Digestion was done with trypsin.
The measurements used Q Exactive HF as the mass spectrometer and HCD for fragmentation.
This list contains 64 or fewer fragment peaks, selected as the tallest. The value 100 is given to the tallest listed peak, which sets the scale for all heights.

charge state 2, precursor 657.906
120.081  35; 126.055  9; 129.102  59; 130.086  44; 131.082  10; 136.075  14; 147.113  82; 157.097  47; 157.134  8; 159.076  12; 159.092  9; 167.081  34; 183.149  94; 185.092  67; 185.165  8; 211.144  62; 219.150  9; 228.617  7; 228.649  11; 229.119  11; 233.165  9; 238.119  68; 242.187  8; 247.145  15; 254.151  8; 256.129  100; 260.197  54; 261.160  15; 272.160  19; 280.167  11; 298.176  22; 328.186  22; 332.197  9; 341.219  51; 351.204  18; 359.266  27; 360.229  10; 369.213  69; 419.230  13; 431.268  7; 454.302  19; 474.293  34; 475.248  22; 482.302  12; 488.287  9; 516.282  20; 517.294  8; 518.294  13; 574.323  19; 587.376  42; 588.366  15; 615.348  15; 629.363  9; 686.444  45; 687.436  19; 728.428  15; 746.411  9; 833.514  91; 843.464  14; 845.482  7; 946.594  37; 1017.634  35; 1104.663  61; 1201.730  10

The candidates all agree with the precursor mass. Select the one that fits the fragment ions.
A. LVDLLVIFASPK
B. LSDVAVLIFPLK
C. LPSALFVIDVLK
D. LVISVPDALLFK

Answer: C
Matched b and y fragment ions: 3 for A, 3 for B, 17 for C and 2 for D.

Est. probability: 99%
Fragment annotation: PSA internal (256.129); a2 (183.149); y7 (833.514); y1 (147.113); b4 (369.213); PSA-H2O internal (238.119); PS internal (185.092); b2 (211.144); y10 (1104.663); y1-H2O (129.102); y2 (260.197); a4 (341.219); PS-CO internal (157.097); y6 (686.444); y1-NH3 (130.086); y5 (587.376); y8 (946.594); imm F (120.081); y9 (1017.634); PS-H2O internal (167.081); y4 (474.293); y3 (359.266); VID internal (328.186); b3 (298.176); PSALF internal (516.282); a5 (454.302); SAL internal (272.160); b4-H2O (351.204); FV internal (247.145); b7 (728.428); LF internal (261.160); PSALFV internal (615.348); SALF internal (419.230); b5 (482.302); SA internal (159.076); ID internal (229.119); b3-H2O (280.167); SA-CO internal (131.082); LFV internal (360.229); y11 (1201.730); LF-CO internal (233.165); ALF internal (332.197); b6 (629.363); FV-CO internal (219.150); y2-H2O (242.187); SAL-H2O internal (254.151); ALFV internal (431.268)